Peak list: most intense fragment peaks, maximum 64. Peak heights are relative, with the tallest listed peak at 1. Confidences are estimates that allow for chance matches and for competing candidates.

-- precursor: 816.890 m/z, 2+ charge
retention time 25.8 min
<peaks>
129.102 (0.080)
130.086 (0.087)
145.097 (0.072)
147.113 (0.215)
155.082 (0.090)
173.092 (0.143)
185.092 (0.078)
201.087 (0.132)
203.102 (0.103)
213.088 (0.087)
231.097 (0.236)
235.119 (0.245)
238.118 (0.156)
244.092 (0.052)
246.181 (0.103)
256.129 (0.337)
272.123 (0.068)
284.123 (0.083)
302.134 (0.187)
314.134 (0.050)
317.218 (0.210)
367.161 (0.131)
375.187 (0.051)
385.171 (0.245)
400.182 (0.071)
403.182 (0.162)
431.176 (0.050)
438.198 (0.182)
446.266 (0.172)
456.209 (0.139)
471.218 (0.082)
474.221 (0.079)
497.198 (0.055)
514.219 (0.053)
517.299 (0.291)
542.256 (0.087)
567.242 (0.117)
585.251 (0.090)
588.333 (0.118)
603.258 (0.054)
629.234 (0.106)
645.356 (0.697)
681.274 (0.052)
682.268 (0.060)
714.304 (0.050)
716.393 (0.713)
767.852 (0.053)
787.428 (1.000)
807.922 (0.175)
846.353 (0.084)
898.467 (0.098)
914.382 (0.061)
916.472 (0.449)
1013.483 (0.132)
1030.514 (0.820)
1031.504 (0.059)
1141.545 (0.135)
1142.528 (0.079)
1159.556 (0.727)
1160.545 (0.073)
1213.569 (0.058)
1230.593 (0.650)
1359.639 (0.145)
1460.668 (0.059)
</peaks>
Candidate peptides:
  ATTEAENEAAGAAEAVK (prob. 0.99)
Chemical formula: C66H109N19O29; Calculated monoisotopic mass: 1631.7639 Da; Share of listed intensity explained: 81%; Bond coverage: 14 of 16; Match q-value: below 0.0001; Protein: Uncharacterized protein (SMACR_09465, A0A8S8ZBX6); Position in protein: 53-69; Measured neutral mass: 1631.765 Da; Order not fixed by the main ion series: A1-T2, A13-E14
Identified fragments: y9+ = 787.43, y11+ = 1030.51, y12+ = 1159.56, y8+ = 716.39, y7+ = 645.36, y13+ = 1230.59, y10+ = 916.47, b3-H2O+ = 256.13, y5+ = 517.30, b4-H2O+ = 385.17, int. TE = 231.10, y1+ = 147.11, y3+ = 317.22, int. TEA = 302.13, b4+ = 403.18, y14+ = 1359.64, b2+ = 173.09, b5-H2O+ = 456.21, y12-H2O+ = 1141.55, int. EA = 201.09, y11-NH3+ = 1013.48, y6+ = 588.33, y2+ = 246.18, int. TT = 203.10, y10-H2O+ = 898.47, b2-H2O+ = 155.08, b6-H2O+ = 585.25, y1-NH3+ = 130.09, int. TE-H2O = 213.09, b8+ = 846.35, int. TEA-H2O = 284.12, y1-H2O+ = 129.10, b5+ = 474.22, y12-NH3+ = 1142.53, int. TT-H2O = 185.09, a2+ = 145.10, int. EAA = 272.12, y13-NH3+ = 1213.57, b6+ = 603.26, int. EN = 244.09, a4+ = 375.19, int. TEAE = 431.18

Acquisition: Sample source (organism): Sordaria macrospora. The sample: strain: R19027 (wild type); genotype: wild type; genome: PRJNA391581; material: mycelium; time: 7 days; medium: BMM liquid medium; method: trypsin digestion, pH 8. The proteins underwent trypsin digestion.